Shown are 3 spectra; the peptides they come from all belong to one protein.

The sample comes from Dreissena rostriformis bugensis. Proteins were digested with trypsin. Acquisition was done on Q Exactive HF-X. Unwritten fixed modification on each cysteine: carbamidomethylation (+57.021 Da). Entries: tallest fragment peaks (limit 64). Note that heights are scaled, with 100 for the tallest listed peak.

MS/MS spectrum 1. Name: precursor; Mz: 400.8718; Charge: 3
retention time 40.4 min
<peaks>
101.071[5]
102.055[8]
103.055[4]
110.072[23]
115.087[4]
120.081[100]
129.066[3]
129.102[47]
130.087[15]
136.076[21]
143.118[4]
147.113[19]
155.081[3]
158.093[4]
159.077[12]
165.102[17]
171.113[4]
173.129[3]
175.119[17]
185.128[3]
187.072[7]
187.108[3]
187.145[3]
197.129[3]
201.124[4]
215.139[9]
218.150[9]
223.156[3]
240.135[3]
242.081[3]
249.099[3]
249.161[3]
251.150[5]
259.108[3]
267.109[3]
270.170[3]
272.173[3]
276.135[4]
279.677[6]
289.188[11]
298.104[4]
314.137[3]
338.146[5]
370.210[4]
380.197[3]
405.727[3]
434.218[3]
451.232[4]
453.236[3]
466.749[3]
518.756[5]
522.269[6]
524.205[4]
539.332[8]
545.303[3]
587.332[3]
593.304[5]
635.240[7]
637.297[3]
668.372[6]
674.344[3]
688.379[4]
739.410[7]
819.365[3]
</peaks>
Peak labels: 147.113 = y1, 218.150 = y2, 289.188 = y3, 539.332 = y5, 270.170 = y5 2+, 668.372 = y6, 739.410 = y7, 370.210 = y7 2+, 405.727 = y8 2+, 276.135 = b2, 129.102 = y1-H2O, 130.087 = y1-NH3, 201.124 = y2-NH3, 259.108 = b2-NH3, 159.077 = int DA-CO, 185.128 = int IA, 187.072 = int DA, 223.156 = int HI-CO, 249.099 = int EH-H2O, 251.150 = int HI, 267.109 = int EH, 338.146 = int AEH, 380.197 = int EHI, 451.232 = int AEHI, 101.071 = Imm-Q, 102.055 = Imm-E, 110.072 = Imm-H, 120.081 = Imm-F
Proposed peptides:
1. FQDAAEHIAAK (very strong)

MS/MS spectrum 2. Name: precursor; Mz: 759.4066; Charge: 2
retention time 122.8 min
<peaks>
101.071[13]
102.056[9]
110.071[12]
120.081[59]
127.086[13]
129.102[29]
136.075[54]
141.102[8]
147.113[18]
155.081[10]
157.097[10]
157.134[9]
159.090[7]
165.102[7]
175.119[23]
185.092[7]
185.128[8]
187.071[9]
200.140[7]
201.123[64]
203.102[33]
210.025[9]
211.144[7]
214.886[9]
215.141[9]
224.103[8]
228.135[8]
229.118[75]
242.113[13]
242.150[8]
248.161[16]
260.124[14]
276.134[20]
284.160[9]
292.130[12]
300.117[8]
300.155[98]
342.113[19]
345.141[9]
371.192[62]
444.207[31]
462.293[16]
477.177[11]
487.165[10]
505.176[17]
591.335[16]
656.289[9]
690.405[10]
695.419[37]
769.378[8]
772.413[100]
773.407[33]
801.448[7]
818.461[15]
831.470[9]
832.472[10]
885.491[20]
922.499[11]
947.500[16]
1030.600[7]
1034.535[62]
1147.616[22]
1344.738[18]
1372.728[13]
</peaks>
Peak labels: 147.113 = y1, 248.161 = y2, 462.293 = y4, 591.335 = y5, 690.405 = y6, 818.461 = y7, 947.500 = y8, 1034.535 = y9, 1147.616 = y10, 229.118 = b2, 300.155 = b3, 371.192 = b4, 129.102 = y1-H2O, 201.123 = a2, 345.141 = int SEQ, 444.207 = int SEQV, 101.071 = Imm-Q, 102.056 = Imm-E
Proposed peptides:
1. DLAAISEQVETITK (very strong)

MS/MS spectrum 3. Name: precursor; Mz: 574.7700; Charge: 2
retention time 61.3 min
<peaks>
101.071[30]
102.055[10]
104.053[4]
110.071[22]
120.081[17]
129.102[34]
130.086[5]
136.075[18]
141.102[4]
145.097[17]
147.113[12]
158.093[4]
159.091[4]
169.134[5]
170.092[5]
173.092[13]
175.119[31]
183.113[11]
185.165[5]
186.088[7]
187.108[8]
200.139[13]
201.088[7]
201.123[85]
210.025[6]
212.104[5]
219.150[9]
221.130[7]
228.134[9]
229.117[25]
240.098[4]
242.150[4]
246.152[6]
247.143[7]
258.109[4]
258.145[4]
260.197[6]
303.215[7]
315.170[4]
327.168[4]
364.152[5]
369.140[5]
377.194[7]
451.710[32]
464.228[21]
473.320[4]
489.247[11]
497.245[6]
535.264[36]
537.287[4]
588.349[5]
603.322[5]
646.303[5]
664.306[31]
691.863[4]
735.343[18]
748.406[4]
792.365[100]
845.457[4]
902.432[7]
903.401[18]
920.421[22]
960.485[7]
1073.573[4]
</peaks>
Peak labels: 175.119 = y1, 246.152 = y2, 377.194 = y3, 464.228 = y4, 535.264 = y5, 664.306 = y6, 735.343 = y7, 792.365 = y8, 920.421 = y9, 229.117 = b2, 158.093 = y1-NH3, 646.303 = y6-H2O, 451.710 = y9-H2O 2+, 201.123 = a2, 173.092 = int AE-CO, 186.088 = int QG, 201.088 = int AE, 240.098 = int GAE-H2O, 242.150 = int LQ, 258.109 = int GAE, 101.071 = Imm-Q, 102.055 = Imm-E, 104.053 = Imm-M
Proposed peptides:
1. DLQGAEASMAR (very strong)

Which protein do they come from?
PH domain-containing protein (DPMN_097351, A0A9D4LCT7, Dreissena polymorpha).

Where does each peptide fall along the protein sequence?
DLAAISEQVETITK (105-118), FQDAAEHIAAK (127-137), DLQGAEASMAR (194-204).

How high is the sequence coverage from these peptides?
Sequence coverage is 4% (36 of 842 residues).